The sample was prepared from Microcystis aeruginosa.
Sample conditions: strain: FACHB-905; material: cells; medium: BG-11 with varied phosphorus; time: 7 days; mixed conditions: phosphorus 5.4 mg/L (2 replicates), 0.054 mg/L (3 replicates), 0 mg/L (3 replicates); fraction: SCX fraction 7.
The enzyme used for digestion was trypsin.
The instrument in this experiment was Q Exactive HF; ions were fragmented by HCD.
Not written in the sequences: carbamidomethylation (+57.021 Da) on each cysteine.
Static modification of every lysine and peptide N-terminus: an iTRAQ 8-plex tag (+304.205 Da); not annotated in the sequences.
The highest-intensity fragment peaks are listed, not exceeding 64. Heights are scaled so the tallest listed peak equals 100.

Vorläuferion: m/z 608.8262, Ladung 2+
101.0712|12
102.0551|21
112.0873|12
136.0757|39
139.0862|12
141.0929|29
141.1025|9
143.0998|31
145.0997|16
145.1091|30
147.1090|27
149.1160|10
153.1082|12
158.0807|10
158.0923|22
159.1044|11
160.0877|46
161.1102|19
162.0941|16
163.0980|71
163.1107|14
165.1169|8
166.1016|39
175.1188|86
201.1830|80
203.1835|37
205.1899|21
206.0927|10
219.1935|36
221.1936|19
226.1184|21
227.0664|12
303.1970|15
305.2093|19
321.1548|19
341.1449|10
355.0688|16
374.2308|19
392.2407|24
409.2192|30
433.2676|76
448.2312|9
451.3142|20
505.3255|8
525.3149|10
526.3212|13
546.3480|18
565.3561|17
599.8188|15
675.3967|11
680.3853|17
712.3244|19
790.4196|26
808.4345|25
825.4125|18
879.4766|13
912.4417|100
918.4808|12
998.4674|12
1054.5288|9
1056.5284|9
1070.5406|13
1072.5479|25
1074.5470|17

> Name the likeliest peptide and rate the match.
SLSSEAYR
Assignment confidence: almost certain, 98%

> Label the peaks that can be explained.
102.0551: immonium E | 112.0873: immonium R-NH3 | 136.0757: immonium Y | 158.0923: y1-NH3 | 175.1188: y1 | 321.1548: y2-NH3 | 392.2407: b1 | 409.2192: y3 | 505.3255: b2 | 599.8188: prec-H2O++ | 712.3244: y6 | 790.4196: b5-H2O | 808.4345: b5 | 825.4125: y7 | 879.4766: b6

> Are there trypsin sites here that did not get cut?
No, none.

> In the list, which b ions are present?
b1, b2, b5 and b6.